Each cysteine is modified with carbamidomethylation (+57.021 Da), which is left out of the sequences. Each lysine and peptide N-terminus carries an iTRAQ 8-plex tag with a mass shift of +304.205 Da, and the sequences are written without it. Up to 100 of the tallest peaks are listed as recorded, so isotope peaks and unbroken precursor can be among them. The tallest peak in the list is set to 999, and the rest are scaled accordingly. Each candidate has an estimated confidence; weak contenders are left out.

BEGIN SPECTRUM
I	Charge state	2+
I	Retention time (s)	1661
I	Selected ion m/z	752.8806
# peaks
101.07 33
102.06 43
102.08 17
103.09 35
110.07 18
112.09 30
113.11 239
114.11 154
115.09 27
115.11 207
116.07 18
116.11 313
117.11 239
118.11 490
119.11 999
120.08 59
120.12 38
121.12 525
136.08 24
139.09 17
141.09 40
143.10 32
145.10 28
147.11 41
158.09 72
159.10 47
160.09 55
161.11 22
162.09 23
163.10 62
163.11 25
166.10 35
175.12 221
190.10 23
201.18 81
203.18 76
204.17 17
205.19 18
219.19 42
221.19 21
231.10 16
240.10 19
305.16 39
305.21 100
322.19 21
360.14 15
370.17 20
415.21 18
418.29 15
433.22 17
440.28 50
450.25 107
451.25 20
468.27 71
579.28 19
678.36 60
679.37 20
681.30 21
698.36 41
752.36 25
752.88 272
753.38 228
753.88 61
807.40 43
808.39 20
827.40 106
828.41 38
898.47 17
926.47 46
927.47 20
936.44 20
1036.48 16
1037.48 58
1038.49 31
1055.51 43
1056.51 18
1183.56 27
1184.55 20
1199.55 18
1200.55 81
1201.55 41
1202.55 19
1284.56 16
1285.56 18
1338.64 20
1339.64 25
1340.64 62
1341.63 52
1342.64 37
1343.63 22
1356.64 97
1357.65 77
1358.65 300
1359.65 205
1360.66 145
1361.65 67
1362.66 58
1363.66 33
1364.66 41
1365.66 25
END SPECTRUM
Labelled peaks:
ion	m/z
imm(Q)	101.07
imm(E)	102.06
imm(R-NH3)	112.09
reporter	113.11
reporter	114.11
reporter	115.11
reporter	116.11
reporter	117.11
reporter	118.11
reporter	119.11
reporter	120.12
reporter	121.12
imm(Y)	136.08
y1-NH3	158.09
y1	175.12
y2-NH3	305.16
y2	322.19
internal TEE	360.14
y3-NH3	433.22
a1	440.28
y3	450.25
y3 iso1	451.25
b1	468.27
y4	579.28
y5	678.36
b3	698.36
prec^2+	752.88
prec^2+ iso1	753.38
prec^2+ iso2	753.88
y6	807.40
y6 iso1	808.39
b4	827.40
b4 iso1	828.41
a5	898.47
b5	926.47
b5 iso1	927.47
y7	936.44
y8	1037.48
y8 iso1	1038.49
b6	1055.51
b6 iso1	1056.51
b7	1183.56
Sequence: YTEEVEQFR
How sure: 99%
Mods: only the fixed ones | Molecular formula: C60[13C]7H101N16[15N]O22 | Backbone bonds with an ion: 8 of 8 | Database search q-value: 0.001 | From protein: Carboxysome shell protein CcmK (ccmK2, B0JVM3) | Species: Microcystis aeruginosa | Neutral mass: 1503.747 Da

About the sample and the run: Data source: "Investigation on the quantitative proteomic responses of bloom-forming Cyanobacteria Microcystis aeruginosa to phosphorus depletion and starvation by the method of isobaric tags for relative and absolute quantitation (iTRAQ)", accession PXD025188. The sample under study is from Microcystis aeruginosa. Peptides were generated by digestion with trypsin. Which instrument and fragmentation? Q Exactive HF and HCD.